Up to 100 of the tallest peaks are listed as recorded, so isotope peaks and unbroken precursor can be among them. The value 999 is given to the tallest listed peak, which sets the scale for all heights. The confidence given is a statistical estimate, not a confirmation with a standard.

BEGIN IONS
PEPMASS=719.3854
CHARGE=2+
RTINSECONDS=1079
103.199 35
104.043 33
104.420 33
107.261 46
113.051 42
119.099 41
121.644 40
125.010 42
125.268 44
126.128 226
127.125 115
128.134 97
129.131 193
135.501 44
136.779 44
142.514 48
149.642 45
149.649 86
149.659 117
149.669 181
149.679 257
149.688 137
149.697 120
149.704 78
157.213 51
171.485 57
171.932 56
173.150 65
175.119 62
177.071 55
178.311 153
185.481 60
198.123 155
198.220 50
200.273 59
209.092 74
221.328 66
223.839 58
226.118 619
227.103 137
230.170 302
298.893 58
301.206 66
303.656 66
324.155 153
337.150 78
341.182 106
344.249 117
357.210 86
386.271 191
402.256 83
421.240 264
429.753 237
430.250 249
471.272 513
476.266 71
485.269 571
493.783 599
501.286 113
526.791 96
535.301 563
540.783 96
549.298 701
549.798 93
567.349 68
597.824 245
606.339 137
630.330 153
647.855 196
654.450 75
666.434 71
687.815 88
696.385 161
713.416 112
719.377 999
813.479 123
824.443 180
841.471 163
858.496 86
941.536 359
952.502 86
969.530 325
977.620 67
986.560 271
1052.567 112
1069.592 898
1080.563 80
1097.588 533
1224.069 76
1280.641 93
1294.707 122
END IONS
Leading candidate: [TMT6plex]-RPTEQQQPQP (99%)
Modified residues: a TMT 6/10/11-plex tag on the N-terminus
Elemental formula: C58[13C]4H101N18[15N]O20
Precursor mass error: -0.9 ppm
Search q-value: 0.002
From protein: LIM and SH3 domain protein 1 (Lasp1, Q61792)
Taxon: Mus musculus
Precursor neutral mass: 1436.756 Da
Peptide ends: one end was not made by the enzyme
Assignments:
ion	m/z
reporter ion	126.128
reporter ion	127.125
reporter ion	128.134
reporter ion	129.131
y2-18	226.118
y2-17	227.103
whole tag	230.170
y3-17	324.155
y3	341.182
b1	386.271
b5^2	421.240
b6-18^2	476.266
b6^2	485.269
b7-17^2	540.783
b7^2	549.298
b7^2 M+1	549.798
b3-17	567.349
b8^2	597.824
b4-17	696.385
b4	713.416
a5	813.479
b5-17	824.443
b5	841.471
a6	941.536
b6-17	952.502
b6	969.530
a7	1069.592
b7-17	1080.563
b7	1097.588

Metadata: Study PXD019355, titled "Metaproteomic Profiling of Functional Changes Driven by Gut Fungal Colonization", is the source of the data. Derived from Mus musculus. The protease here was trypsin. Mass spectrometer Orbitrap Fusion Lumos, fragmentation HCD.